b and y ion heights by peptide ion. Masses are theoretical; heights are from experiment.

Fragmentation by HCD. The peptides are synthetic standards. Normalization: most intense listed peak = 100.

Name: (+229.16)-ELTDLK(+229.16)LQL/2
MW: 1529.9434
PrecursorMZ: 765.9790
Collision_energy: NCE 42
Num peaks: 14
132.10 2 y1
359.21 70 b1
472.30 24 b2
573.34 15 b3
579.86 34 b6 2+
636.40 16 b7 2+
688.37 100 b4
700.43 10 b8 2+
730.50 20 y4
801.46 26 b5
843.59 19 y5
958.61 6 y6
1059.66 10 y7
1172.75 6 y8

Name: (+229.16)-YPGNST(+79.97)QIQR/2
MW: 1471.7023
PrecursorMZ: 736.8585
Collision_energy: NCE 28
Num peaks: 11
175.12 19 y1
303.18 13 y2
393.23 100 b1
416.26 8 y3
540.75 4 y9 2+
544.32 33 y4
661.35 7 b4
748.38 4 b5
1057.46 3 b7
1080.48 32 y9
1170.54 5 b8

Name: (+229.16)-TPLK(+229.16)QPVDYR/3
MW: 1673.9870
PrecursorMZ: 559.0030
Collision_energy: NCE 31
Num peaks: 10
175.12 3 y1
331.22 7 b1
338.18 73 y2
449.81 3 b4 2+
513.84 8 b5 2+
611.90 3 b7 2+
649.33 2 y5
669.41 100 b8 2+
672.90 7 y9 2+
750.94 2 b9 2+

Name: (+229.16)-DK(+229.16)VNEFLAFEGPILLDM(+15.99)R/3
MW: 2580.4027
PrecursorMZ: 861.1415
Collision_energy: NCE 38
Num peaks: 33
175.12 10 y1
322.15 24 y2
345.20 10 b1
351.73 4 b2 2+
401.27 5 b3 2+
437.18 2 y3
437.25 1 y7 2+
458.29 16 b4 2+
522.81 82 b5 2+
550.27 4 y4
596.34 100 b6 2+
652.88 77 b7 2+
663.35 5 y5
688.40 72 b8 2+
702.46 3 b2
761.94 12 b9 2+
776.43 1 y6
801.52 2 b3
826.46 12 b10 2+
854.97 13 b11 2+
873.49 2 y7
903.50 2 b12 2+
915.57 2 b4
930.51 6 y8
960.04 3 b13 2+
1016.58 2 b14 2+
1044.61 5 b5
1130.64 1 b16 2+
1191.68 6 b6
1206.62 2 y10
1277.66 2 y11
1304.76 3 b7
1375.80 3 b8

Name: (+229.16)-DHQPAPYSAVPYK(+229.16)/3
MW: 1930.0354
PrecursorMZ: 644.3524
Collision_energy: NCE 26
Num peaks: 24
305.66 6 b3 2+
318.70 19 y3 2+
354.19 4 b4 2+
368.23 2 y4 2+
376.28 6 y1
389.71 19 b5 2+
438.23 2 b6 2+
482.26 3 b2
519.76 9 b7 2+
539.34 5 y2
563.28 10 b8 2+
577.33 3 y8 2+
598.80 40 b9 2+
610.31 12 b3
636.39 100 y3
648.33 26 b10 2+
735.46 7 y4
778.40 19 b5
806.50 3 y5
893.53 4 y6
1056.59 1 y7
1153.65 6 y8
1196.59 3 b9
1295.66 5 b10

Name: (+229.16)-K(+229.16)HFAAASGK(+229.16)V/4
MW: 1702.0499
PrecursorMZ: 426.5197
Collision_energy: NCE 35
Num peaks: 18
118.09 6 y1
242.17 4 b2 3+
291.19 20 b3 3+
294.22 3 b1 2+
314.87 22 b4 3+
338.55 7 b5 3+
362.75 100 b2 2+
436.28 45 b3 2+
471.80 60 b4 2+
475.34 16 y2
507.32 48 b5 2+
529.33 10 b9 3+
532.37 25 y3
542.84 11 b6 2+
587.43 2 b1
619.40 22 y4
690.43 5 y5
761.47 3 y6

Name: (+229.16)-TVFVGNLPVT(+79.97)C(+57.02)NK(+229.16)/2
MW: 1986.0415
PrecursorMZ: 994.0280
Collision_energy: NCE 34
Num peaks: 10
331.22 55 b1
376.28 60 y1
430.29 77 b2
490.32 14 y2
577.35 100 b3
650.35 46 y3
676.42 59 b4
847.49 86 b6
960.57 90 b7
1027.48 9 y6

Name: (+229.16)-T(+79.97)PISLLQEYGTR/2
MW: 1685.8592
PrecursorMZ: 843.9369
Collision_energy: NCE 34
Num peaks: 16
175.12 9 y1
276.17 2 y2
333.19 4 y3
411.18 79 b1
496.25 21 y4
621.32 5 b3
625.29 4 y5
753.35 8 y6
821.44 2 b5
866.44 11 y7
934.52 2 b6
979.52 8 y8
1066.55 17 y9
1179.64 6 y10
1191.62 2 b8
1276.69 100 y11

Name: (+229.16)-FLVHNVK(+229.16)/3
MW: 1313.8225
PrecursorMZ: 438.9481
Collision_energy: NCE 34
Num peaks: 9
363.73 28 b4 2+
376.28 35 y1
377.24 14 b1
420.75 17 b5 2+
470.28 1 b6 2+
475.34 26 y2
490.32 45 b2
589.39 100 y3
726.45 6 y4

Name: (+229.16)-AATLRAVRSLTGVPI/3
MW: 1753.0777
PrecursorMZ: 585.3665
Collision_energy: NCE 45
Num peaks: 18
132.10 1 y1
229.15 100 y2
301.21 7 b1
371.74 5 b5 2+
372.24 8 b2
407.26 2 b6 2+
456.80 3 b7 2+
473.29 9 b3
534.85 3 b8 2+
578.36 2 b9 2+
586.38 5 b4
634.90 2 b10 2+
641.40 2 y12 2+
685.43 6 b11 2+
686.41 1 y7
691.93 10 y13 2+
713.94 13 b12 2+
1012.61 1 y10

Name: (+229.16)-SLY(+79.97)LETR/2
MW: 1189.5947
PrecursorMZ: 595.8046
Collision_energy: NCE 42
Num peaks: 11
175.12 60 y1
276.17 100 y2
317.20 29 b1
405.21 7 y3
430.29 43 b2
518.29 7 y4
673.32 51 b3
761.32 5 y5
786.40 22 b4
874.41 6 y6
915.44 15 b5

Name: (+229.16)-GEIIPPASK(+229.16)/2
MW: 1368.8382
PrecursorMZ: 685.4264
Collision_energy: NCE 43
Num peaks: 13
287.19 8 b1
316.20 5 y4 2+
364.73 5 y5 2+
376.28 13 y1
416.23 100 b2
463.31 18 y2
529.32 91 b3
534.34 10 y3
631.40 38 y4
642.40 37 b4
728.45 87 y5
739.46 2 b5
841.53 5 y6